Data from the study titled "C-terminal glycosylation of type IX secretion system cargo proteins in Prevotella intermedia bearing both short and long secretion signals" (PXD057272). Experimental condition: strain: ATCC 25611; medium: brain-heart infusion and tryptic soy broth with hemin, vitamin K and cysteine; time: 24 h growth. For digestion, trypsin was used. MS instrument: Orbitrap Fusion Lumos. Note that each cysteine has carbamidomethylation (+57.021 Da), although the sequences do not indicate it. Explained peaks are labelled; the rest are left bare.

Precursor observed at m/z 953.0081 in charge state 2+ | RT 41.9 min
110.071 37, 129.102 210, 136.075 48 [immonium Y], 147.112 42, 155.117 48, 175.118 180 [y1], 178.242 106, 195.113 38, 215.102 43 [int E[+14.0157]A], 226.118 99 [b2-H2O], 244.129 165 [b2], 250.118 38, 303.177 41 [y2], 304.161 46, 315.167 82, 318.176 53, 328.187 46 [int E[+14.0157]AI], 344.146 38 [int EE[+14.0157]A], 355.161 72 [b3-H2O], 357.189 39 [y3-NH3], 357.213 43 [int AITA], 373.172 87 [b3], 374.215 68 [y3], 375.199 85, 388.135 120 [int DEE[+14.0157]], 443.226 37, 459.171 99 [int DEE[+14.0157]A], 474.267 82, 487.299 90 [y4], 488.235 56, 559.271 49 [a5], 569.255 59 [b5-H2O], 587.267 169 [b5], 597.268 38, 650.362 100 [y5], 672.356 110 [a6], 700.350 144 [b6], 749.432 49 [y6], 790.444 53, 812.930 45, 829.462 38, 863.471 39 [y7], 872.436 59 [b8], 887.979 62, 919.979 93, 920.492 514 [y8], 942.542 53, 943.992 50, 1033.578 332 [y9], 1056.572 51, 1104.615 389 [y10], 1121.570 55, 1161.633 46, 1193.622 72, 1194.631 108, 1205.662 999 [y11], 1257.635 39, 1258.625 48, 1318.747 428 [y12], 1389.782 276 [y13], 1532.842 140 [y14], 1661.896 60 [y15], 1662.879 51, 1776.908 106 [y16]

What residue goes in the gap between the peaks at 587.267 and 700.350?
With a residue mass of 113.084, leucine or isoleucine (L/I) matches the gap of 113.083.

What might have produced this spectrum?
KDEE[+14.0157]AITALGNVYLAQR
Match confidence: 90%

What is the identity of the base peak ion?
The peak at m/z 1205.662 is assigned to y11, which represents the last 11 residues (TALGNVYLAQR), charge 1+.